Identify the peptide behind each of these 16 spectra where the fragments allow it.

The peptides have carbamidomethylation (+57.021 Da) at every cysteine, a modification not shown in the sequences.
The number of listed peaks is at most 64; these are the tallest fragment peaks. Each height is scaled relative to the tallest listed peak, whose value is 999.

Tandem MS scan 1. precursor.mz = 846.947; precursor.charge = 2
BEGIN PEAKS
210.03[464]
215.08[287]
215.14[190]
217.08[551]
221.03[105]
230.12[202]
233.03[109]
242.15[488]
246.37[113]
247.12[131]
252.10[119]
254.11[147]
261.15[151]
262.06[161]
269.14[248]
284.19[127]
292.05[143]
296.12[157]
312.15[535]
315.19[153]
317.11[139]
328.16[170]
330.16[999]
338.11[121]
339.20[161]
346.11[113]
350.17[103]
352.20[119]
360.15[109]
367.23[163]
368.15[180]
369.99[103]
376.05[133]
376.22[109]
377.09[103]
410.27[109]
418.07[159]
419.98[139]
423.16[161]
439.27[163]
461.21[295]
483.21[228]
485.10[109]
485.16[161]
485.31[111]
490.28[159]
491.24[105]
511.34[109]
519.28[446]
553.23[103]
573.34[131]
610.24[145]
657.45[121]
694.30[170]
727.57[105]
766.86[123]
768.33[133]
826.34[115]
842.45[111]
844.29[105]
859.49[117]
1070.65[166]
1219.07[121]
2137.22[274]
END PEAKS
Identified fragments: y5+ (519.28); y8+ (859.49); b3+ (330.16); b4+ (461.21); y8-NH3+ (842.45); b3-H2O+ (312.15); int PLQ (339.20)
Candidate peptides:
* ESIMYPLQVIESVGK (0.90)
Molecular formula: C76H125N17O24S; Bonds covered: 4 of 14

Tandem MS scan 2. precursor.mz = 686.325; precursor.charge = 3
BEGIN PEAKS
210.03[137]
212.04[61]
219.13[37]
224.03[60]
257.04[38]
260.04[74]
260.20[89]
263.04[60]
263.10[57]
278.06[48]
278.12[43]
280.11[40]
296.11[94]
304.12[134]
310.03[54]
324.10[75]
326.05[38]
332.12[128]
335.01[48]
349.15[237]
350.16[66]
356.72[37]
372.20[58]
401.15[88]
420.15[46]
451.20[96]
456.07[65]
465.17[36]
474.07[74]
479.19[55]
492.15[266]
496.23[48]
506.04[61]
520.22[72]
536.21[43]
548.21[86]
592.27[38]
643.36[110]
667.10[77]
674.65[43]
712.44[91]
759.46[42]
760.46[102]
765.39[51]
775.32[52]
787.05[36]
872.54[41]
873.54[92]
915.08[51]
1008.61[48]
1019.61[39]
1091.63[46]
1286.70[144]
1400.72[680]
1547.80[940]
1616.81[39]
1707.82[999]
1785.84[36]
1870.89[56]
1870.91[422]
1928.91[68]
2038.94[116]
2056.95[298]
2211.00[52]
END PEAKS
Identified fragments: y2+ (260.20); y10++ (643.36); y11+ (1400.72); y12+ (1547.80); y13+ (1707.82); y14+ (1870.89); y12-H2O++ (765.39); b3-H2O+ (332.12); b4-H2O+ (492.15); precursor+ (2056.95); int FD (263.10); int YC-CO (296.11); int YC (324.10)
Candidate peptides:
* EGYCFDYDTYKELIIK (0.90)
Molecular formula: C95H137N19O30S; Bonds covered: 6 of 15

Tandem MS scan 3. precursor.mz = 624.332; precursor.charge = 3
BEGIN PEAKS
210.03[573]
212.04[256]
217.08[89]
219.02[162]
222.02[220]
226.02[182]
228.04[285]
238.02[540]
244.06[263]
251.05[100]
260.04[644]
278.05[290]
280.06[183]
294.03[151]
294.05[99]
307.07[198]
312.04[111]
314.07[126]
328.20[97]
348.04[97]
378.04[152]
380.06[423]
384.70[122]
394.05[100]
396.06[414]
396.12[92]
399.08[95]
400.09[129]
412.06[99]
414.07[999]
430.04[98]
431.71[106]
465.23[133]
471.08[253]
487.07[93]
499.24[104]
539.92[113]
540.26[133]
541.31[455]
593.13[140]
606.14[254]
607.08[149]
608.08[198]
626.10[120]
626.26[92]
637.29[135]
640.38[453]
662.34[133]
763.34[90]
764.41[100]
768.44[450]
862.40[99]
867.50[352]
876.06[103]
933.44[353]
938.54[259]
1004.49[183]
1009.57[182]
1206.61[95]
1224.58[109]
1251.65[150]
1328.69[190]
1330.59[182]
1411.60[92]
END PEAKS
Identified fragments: y6+ (763.34); y7+ (862.40); y7++ (431.71); y8+ (933.44); y9+ (1004.49); b5+ (541.31); b6+ (640.38); b7+ (768.44); b8+ (867.50); b9+ (938.54); b10+ (1009.57)
Candidate peptides:
* RLDGVVQVAAVNCDLNK (0.90)
Molecular formula: C78H135N25O26S; Bonds covered: 7 of 16

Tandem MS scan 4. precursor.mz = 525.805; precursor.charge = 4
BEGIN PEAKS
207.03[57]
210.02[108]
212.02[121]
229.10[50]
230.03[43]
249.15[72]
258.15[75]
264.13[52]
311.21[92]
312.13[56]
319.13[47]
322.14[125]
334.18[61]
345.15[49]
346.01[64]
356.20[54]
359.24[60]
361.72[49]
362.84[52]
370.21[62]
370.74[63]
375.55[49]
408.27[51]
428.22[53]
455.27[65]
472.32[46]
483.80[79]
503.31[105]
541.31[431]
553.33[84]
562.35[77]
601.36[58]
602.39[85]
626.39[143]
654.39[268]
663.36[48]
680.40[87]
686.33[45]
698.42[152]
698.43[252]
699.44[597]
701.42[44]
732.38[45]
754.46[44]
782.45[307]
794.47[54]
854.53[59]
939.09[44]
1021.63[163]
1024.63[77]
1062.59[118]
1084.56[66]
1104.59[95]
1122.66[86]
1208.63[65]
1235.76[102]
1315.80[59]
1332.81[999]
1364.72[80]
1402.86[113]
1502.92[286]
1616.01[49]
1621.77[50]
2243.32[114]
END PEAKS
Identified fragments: y9+ (1021.63); y10+ (1122.66); y11+ (1235.76); y12+ (1332.81); y14+ (1502.92); y15+ (1616.01); b3+ (322.14); y6-NH3++ (361.72); y10-NH3++ (553.33); y12-NH3+ (1315.80); int YLG (334.18)
Candidate peptides:
* TGYYLGIPLTGPKPLPTRR (0.90)
Molecular formula: C98H158N26O25; Bonds covered: 7 of 18

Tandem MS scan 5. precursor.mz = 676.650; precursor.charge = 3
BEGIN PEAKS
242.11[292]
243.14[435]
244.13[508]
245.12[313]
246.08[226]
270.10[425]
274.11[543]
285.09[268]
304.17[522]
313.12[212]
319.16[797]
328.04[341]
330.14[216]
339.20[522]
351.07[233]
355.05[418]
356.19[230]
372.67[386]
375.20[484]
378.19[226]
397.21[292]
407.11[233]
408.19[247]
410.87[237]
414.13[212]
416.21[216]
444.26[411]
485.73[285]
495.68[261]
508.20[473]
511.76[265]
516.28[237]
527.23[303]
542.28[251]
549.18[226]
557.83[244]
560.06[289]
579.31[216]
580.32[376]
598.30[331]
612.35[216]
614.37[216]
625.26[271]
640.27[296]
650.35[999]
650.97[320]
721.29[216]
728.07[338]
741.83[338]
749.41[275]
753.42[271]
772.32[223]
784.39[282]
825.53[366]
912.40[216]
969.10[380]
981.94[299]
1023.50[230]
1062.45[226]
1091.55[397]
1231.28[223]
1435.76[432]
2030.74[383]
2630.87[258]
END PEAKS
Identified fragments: y3+ (319.16); y5+ (579.31); y6+ (650.35); y7+ (749.41); y7++ (375.20); y10++ (511.76); b7+ (772.32); y11-H2O+ (1091.55); y14-NH3++ (741.83)
Candidate peptides:
* AVDQDGWFSTGDVAFIDGK (0.90)
Molecular formula: C91H130N22O31; Bonds covered: 6 of 18

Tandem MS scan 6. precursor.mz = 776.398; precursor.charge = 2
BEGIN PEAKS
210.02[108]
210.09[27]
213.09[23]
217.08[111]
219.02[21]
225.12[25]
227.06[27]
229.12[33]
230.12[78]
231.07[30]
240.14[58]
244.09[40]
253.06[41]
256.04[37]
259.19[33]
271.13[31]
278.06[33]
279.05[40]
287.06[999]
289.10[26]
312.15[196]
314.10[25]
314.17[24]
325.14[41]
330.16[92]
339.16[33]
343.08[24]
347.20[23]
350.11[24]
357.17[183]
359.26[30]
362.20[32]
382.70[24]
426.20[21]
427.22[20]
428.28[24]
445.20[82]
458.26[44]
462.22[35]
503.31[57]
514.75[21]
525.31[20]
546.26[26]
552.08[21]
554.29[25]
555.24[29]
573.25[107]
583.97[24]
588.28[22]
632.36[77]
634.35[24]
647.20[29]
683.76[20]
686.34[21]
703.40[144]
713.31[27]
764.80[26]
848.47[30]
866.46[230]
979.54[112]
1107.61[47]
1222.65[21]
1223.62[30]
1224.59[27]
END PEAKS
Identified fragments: y3+ (359.26); y5+ (503.31); y6+ (632.36); y7+ (703.40); y8+ (866.46); y9+ (979.54); y10+ (1107.61); y11+ (1222.65); b2+ (217.08); b3+ (330.16); b4+ (445.20); b5+ (573.25); b6+ (686.34); y4-H2O+ (428.28); y8-H2O+ (848.47); b3-H2O+ (312.15); b5-H2O+ (555.24)
Candidate peptides:
* DTLDQLYAEGSLVK (0.99)
Molecular formula: C68H110N16O25; Bonds covered: 9 of 13

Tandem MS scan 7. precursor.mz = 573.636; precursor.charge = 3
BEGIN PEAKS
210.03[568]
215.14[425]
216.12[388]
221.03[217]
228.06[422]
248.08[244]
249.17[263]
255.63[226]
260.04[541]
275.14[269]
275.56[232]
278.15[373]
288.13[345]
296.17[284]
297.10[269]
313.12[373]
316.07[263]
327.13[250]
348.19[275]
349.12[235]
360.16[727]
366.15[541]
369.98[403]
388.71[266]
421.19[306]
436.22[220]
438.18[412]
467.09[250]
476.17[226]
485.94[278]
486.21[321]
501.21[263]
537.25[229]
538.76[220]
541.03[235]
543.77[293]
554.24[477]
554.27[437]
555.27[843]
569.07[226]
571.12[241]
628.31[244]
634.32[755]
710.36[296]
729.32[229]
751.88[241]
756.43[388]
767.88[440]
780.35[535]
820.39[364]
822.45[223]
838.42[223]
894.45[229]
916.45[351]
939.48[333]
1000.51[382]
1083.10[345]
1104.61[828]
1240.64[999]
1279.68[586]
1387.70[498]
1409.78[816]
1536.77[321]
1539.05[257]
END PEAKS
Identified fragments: y8+ (780.35); y12+ (1240.64); y13+ (1387.70); y14++ (767.88); b6-H2O++ (348.19)
Candidate peptides:
* ALFFPHLIGTAMDGTK (0.90)
Molecular formula: C80H123N19O21S; Bonds covered: 4 of 15

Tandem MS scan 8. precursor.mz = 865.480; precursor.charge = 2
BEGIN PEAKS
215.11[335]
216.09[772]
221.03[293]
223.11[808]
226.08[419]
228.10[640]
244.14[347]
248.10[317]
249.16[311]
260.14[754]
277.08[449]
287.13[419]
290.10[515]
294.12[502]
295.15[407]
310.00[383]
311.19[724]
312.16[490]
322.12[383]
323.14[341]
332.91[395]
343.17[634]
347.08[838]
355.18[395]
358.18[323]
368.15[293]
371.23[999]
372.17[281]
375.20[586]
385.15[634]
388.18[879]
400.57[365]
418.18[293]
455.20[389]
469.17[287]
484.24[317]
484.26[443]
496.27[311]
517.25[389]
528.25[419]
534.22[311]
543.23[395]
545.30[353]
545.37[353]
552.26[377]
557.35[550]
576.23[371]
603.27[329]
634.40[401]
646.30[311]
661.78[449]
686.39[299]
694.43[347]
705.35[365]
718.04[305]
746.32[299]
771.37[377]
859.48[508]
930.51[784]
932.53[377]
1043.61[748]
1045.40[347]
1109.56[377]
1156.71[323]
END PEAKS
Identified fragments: y7+ (859.48); y8+ (930.51); y9+ (1043.61); y10+ (1156.71); b4+ (388.18)
Candidate peptides:
* ATNTWLIATLIDELR (0.90)
Molecular formula: C78H128N20O24; Bonds covered: 5 of 14

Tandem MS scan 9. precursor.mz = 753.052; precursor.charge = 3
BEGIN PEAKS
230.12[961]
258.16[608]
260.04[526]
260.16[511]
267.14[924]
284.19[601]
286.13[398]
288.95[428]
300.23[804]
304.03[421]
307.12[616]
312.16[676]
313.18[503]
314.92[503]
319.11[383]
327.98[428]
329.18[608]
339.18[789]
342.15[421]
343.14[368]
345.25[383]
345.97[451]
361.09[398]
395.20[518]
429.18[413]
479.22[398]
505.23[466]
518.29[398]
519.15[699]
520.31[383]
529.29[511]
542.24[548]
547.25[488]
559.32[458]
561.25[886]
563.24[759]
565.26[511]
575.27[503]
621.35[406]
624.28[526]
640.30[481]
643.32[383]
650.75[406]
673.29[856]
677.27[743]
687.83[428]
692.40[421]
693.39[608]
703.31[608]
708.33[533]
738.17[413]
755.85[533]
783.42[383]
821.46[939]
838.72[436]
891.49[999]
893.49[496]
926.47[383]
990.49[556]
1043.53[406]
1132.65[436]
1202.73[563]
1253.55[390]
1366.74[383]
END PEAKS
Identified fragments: y3+ (345.25); y5+ (621.35); y6+ (692.40); y8+ (891.49); y10+ (1132.65); y12+ (1366.74); b5-H2O+ (542.24); b6-H2O+ (673.29)
Candidate peptides:
* ESITEMVTFSQLAQAFEVVK (0.90)
Molecular formula: C101H161N23O33S; Bonds covered: 6 of 19

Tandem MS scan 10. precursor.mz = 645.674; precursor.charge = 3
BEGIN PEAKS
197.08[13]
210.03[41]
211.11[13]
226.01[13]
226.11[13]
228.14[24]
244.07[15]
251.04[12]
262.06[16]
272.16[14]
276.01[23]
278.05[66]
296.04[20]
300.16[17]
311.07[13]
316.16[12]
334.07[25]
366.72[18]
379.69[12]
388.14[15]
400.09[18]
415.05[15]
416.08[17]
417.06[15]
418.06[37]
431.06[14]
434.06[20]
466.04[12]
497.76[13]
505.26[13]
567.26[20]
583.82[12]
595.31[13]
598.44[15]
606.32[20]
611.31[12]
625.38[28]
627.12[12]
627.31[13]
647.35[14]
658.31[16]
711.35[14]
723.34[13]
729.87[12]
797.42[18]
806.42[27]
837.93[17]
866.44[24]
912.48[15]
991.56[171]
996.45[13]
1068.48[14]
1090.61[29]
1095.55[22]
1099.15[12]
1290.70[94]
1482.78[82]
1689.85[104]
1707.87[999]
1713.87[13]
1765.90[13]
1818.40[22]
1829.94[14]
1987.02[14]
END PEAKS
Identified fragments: y5+ (625.38); y13+ (1482.78); y15+ (1707.87); b2+ (228.14); b6+ (611.31); y15-H2O+ (1689.85); b2-NH3+ (211.11)
Candidate peptides:
* NIPQGTNQENTISHLIR (0.70)
* anything else (0.30)

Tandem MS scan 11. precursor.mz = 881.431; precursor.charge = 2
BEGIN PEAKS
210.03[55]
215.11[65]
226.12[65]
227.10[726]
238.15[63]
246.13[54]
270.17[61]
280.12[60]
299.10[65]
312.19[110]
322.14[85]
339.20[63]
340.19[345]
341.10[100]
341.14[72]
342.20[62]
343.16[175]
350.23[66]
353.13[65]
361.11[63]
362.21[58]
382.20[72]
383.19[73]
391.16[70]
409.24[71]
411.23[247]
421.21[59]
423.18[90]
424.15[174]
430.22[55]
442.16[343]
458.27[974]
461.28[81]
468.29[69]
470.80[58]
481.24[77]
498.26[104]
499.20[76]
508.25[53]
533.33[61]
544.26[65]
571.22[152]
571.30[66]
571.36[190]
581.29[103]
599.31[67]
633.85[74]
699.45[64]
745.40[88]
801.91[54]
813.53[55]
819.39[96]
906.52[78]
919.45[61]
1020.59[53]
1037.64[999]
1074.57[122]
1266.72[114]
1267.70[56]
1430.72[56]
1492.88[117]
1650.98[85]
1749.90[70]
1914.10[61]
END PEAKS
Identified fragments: y5+ (533.33); y7+ (745.40); y9++ (481.24); y10+ (1074.57); b4+ (442.16); b4-H2O+ (424.15); b5-H2O+ (571.22)
Candidate peptides:
* (-17.03)-QNDTFVIDTPDLTATK (0.90)
Molecular formula: C77H120N18O29; Bonds covered: 5 of 15

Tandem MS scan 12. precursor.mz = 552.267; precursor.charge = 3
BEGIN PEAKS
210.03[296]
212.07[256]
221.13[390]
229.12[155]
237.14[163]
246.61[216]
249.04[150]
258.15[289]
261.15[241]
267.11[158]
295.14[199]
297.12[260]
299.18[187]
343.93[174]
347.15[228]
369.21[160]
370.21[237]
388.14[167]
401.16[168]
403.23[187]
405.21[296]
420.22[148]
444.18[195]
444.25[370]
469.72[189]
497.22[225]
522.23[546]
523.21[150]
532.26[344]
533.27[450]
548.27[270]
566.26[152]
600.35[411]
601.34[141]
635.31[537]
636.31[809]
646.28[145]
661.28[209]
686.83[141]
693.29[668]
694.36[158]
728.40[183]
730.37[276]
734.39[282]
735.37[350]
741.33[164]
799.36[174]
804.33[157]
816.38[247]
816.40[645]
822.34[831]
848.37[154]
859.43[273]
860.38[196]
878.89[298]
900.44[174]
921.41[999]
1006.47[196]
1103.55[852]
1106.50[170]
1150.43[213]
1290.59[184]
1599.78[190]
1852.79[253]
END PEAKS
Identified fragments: y3+ (405.21); y4+ (533.27); y5+ (693.29); y5++ (347.15); y6+ (822.34); y7+ (921.41); b2+ (267.11); b5+ (522.23); b6+ (635.31); b7+ (734.39); y2-H2O+ (258.15); y6-H2O+ (804.33)
Candidate peptides:
* HEPTGIVVECQETR (0.99)
Molecular formula: C68H111N21O25S; Bonds covered: 8 of 13

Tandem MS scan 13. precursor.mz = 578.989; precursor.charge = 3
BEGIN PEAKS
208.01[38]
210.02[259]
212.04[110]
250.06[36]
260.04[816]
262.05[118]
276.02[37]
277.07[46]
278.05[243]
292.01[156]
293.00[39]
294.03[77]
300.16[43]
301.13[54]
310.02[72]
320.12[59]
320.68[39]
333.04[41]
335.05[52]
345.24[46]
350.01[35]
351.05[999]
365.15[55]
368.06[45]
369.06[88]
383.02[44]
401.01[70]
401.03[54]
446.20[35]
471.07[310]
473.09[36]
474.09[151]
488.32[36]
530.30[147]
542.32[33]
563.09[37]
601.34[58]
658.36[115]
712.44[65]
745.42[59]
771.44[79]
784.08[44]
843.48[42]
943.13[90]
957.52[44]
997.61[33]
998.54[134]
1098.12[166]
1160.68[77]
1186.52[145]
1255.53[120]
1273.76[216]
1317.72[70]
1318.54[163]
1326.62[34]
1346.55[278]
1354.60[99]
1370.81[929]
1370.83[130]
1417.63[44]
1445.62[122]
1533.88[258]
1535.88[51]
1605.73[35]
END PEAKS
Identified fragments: y9+ (997.61); y10+ (1160.68); y11+ (1273.76); y12+ (1370.81); y13+ (1533.88); b3+ (365.15)
Candidate peptides:
* SNYPIYRSPNLGILK (0.90)
Molecular formula: C80H127N21O22; Bonds covered: 5 of 14

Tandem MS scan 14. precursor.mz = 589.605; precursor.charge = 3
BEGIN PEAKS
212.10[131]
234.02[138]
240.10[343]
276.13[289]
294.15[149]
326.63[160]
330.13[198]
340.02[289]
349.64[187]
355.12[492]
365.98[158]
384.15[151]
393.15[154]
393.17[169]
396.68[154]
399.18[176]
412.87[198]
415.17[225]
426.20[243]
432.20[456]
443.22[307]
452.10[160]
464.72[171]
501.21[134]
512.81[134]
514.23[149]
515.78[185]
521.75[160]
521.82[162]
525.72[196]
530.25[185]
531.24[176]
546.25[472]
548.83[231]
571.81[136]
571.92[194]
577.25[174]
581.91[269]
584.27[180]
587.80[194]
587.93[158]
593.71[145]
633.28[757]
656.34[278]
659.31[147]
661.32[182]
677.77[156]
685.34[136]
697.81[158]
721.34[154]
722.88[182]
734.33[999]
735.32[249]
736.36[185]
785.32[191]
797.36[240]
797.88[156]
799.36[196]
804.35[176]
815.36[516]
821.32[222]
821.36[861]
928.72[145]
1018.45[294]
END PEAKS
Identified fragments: y3+ (432.20); y4+ (546.25); y5+ (633.28); y6+ (734.33); y7+ (821.36); b4+ (443.22); b5+ (530.25); y3-NH3+ (415.17); y7-NH3+ (804.35); y13-NH3++ (697.81); b2-NH3+ (240.10); b4-NH3+ (426.20); b8-H2O+ (815.36)
Candidate peptides:
* QQVSSESSLSTSNPCR (0.90)
Molecular formula: C68H115N23O30S; Bonds covered: 7 of 15

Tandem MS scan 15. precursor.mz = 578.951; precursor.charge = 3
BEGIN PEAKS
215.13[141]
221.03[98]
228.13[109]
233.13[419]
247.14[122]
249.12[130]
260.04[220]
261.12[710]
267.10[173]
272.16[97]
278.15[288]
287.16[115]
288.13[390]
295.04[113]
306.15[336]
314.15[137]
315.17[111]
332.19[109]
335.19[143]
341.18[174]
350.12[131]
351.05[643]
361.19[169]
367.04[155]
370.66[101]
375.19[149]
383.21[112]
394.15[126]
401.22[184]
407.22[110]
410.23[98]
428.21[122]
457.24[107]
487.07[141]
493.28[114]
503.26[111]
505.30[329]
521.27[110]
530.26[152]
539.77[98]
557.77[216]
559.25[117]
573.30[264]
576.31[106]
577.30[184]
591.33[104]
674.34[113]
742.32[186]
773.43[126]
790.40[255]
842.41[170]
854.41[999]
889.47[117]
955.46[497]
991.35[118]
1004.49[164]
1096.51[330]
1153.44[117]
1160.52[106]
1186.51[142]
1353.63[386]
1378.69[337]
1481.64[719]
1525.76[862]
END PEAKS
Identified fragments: y5+ (505.30); b2+ (267.10); b4+ (493.28); b4++ (247.14); b7+ (842.41); y14-H2O++ (790.40)
Candidate peptides:
* HELLSFDECVSSALK (0.90)
Molecular formula: C75H119N19O26S; Bonds covered: 4 of 14

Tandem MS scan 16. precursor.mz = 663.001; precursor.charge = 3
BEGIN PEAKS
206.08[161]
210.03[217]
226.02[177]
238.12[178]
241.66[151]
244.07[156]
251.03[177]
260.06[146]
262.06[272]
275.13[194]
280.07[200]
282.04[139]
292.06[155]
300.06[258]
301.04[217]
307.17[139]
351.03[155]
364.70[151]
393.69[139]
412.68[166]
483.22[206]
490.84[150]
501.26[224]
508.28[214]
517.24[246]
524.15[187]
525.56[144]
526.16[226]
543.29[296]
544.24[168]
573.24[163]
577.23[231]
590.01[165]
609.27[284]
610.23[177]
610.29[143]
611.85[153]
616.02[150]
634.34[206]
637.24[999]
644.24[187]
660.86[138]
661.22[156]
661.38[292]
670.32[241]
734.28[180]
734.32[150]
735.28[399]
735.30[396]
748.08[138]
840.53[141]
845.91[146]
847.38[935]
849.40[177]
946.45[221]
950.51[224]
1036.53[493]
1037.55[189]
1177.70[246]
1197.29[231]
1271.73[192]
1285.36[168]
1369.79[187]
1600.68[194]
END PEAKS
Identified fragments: y6++ (364.70); y11++ (611.85); y12++ (661.38); y5-H2O++ (307.17)
Candidate peptides:
* GSDGYWVPVLANPDIVER (0.60)
* anything else (0.40)

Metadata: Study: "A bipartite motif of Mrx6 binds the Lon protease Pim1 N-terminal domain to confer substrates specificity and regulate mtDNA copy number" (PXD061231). The sample derives from Saccharomyces cerevisiae. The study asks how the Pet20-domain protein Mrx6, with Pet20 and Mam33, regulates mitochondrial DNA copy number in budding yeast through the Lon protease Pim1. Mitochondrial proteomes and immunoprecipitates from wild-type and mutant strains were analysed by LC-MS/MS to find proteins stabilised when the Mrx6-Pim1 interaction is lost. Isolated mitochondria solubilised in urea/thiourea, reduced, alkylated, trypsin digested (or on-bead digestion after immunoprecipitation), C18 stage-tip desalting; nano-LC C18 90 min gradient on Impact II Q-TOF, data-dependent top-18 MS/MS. The protease here was trypsin. Instrument of acquisition: impact II. Peaks come from MaxQuant's processed lists, in which most multiply charged fragments are given as 1+.